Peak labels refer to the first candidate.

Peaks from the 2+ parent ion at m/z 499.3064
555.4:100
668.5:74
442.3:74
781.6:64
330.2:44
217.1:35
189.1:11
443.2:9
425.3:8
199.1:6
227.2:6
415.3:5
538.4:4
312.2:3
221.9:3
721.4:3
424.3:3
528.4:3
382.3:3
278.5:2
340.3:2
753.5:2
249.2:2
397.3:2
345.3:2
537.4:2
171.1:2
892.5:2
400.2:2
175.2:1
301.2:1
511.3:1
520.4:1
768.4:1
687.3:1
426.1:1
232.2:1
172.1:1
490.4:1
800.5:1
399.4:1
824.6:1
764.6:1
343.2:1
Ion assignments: 175.2 = y1 +R | 232.2 = y2 +G | 442.3 = y4 +PL | 221.9 = y4++ | 555.4 = y5 +L | 668.5 = y6 +I | 781.6 = y7 +L | 217.1 = b2 +SE | 330.2 = b3 +L | 424.3 = y4-H2O | 199.1 = b2-H2O | 312.2 = b3-H2O | 189.1 = a2 | 415.3 = a4 | 528.4 = a5 | 425.3 = b4-H2O or y4-NH3
Candidate sequences:
  SELILPLGR, probability 0.99
Modifications: none; Molecular formula: C45H80N12O13; Theoretical neutral mass: 996.5968 Da; Precursor error: +1.5 ppm; Backbone bonds with an ion: 6 of 8

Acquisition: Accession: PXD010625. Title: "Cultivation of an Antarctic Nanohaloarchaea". Recorded for this sample: run type: fraction series; organism: Candidatus Nanohaloarchaeum antarcticus with Halorubrum lacusprofundi (enrichment co-culture); material: cells (whole cell protein extract); extract: SDS-PAGE gel slice, in-gel trypsin digest; fraction: gel slice 52-95 kDa. The proteins had been digested by trypsin. Tandem mass spectra were obtained on Orbitrap Fusion Lumos. Fragment masses are of low resolution, good to about 0.5 m/z.